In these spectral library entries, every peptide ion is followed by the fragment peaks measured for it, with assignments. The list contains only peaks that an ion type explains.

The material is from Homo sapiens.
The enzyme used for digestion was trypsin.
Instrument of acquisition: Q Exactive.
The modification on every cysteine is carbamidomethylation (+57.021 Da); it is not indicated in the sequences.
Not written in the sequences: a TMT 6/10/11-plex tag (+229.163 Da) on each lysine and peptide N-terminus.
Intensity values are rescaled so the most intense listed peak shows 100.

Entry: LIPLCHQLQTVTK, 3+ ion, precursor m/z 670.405
110.072;100 "imm H", 456.339;44 "b2"
230.170;28 "intact tag", 477.323;27 "y2"
343.253;21 "b1", 826.506;21 "b5"
666.476;19 "b4", 133.043;18 "imm C(cam)"
376.276;17 "y1", 677.440;16 "y4"
576.390;12 "y3", 1091.623;11 "b7"
805.497;10 "y5", 101.072;8 "imm Q"
266.124;8 "int. HQ", 918.575;7 "y6"
315.259;6 "a1", 638.483;5 "a4"
787.482;5 "y5-H2O", 963.562;5 "b6"
935.571;4 "a6", 553.387;4 "b3"
428.343;3 "a2", 298.096;3 "int. CH"
371.175;2 "int. PLC"
Confidence: 99%

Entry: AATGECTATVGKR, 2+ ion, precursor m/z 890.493
230.170;100 "intact tag", 301.207;47 "b1"
372.245;31 "b2", 273.212;29 "a1"
175.119;23 "y1", 881.488;16 "p-H2O(2+)"
1479.781;16 "y12", 1408.744;15 "y11"
473.291;15 "b3", 1121.630;15 "y8"
344.249;14 "a2", 659.359;14 "b5"
1307.693;7 "y10", 589.398;6 "y3"
572.369;5 "y3-NH3", 789.511;4 "y5"
1173.572;4 "b10-H2O"
Confidence: 99%

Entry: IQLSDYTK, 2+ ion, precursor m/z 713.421
230.170;100 "intact tag", 471.313;30 "b2"
343.254;26 "b1", 315.259;22 "a1"
786.455;21 "b5", 640.387;16 "y3"
376.276;16 "y1", 477.323;10 "y2"
842.446;9 "y5", 584.396;6 "b3"
443.318;5 "a2", 755.414;5 "y4"
556.402;5 "a3", 955.528;4 "y6"
949.520;4 "b6", 1083.587;4 "y7"
671.429;3 "b4", 921.523;3 "a6"
136.076;3 "imm Y", 242.150;3 "int. QL"
214.155;2 "int. QL-CO", 1050.567;2 "b7"
101.071;2 "imm Q"
Confidence: 99%